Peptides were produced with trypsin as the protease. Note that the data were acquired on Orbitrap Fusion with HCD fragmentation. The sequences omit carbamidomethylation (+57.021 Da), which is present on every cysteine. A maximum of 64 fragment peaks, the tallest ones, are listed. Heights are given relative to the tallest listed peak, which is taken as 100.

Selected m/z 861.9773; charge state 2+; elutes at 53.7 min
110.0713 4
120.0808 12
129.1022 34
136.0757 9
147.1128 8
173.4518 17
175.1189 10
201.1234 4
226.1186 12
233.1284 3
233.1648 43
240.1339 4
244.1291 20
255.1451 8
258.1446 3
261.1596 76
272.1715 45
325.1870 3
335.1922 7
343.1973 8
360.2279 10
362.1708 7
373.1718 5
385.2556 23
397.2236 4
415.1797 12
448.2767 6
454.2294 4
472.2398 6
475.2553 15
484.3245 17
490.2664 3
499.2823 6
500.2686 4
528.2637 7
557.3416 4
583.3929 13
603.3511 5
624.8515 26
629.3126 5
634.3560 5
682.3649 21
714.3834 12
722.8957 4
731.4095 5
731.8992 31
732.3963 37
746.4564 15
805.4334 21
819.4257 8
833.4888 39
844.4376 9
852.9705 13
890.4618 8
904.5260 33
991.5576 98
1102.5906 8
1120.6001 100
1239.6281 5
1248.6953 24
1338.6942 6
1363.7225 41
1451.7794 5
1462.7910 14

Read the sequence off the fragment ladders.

Precursor m/z 861.9773, charge 2+, neutral mass 1721.940 Da.

Reading the y ions from the C-terminus, with water plus a proton (19.018) as the start:
y1 175.1189: +156.1011 = R
y2 272.1715: +97.0526 = P
y3 385.2556: +113.0841 = L/I
y4 484.3245: +99.0689 = V
y5 583.3929: +99.0684 = V
y6 746.4564: +163.0635 = Y
y7 833.4888: +87.0324 = S
y8 904.5260: +71.0372 = A
y9 991.5576: +87.0316 = S
y10 1120.6001: +129.0425 = E
y11 1248.6953: +128.0952 = K
y12 1363.7225: +115.0272 = D
y13 1462.7910: +99.0685 = V
Last y ion to MH+: 260.16 = perhaps F + L/I (order unknown)

b ladder as read from the N-terminus, with a proton (1.007) as the base:
b2 261.1596: +260.1523 = perhaps F + L/I (order unknown)
b3 360.2279: +99.0683 = V
b4 475.2553: +115.0274 = D
b5 603.3511: +128.0958 = K
b6 732.3963: +129.0452 = E
b7 819.4257: +87.0294 = S
b8 890.4618: +71.0361 = A
b ion 1239.6281: +349.1663 = unidentified residues
b ion 1338.6942: +99.0661 = V
b ion 1451.7794: +113.0852 = L/I
Subtract the last b ion from the whole peptide (MH+, less water): 253.16 = perhaps P + R (order unknown)

These singly charged ions give only part of the sequence: [gap 260.1523]VDKESASYVVLPR. L stands for leucine or isoleucine, which have the same mass.

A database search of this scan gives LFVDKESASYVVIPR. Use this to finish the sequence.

- LF: calculated 260.152, observed 260.1523
Peptide mass: 1721.935 Da (calculated).

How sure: almost certain, 99%
Labelled peaks:
1120.60  y10
991.56  y9
261.16  b2
272.17  y2
233.16  a2
1363.72  y12
833.49  y7
732.40  b6
904.53  y8
731.90  y13^2+
624.85  y11^2+
1248.70  y11
385.26  y3
682.36  y12^2+
805.43  y14^2+
244.13  int. DK
484.32  y4
475.26  b4
746.46  y6
1462.79  y13
583.39  y5
852.97  prec-H2O^2+
120.08  immonium F
714.38  b6-H2O
360.23  b3
175.12  y1
136.08  immonium Y
819.43  b7
1102.59  y10-H2O
255.15  y2-NH3
343.20  int. VDK
890.46  b8
362.17  int. FVD
1338.69  b12
472.24  int. VDKE
1451.78  b13
603.35  b5
373.17  int. DKE
1239.63  b11
722.90  y13-H2O^2+
240.13  int. KE-H2O
258.14  int. KE
490.27  int. FVDK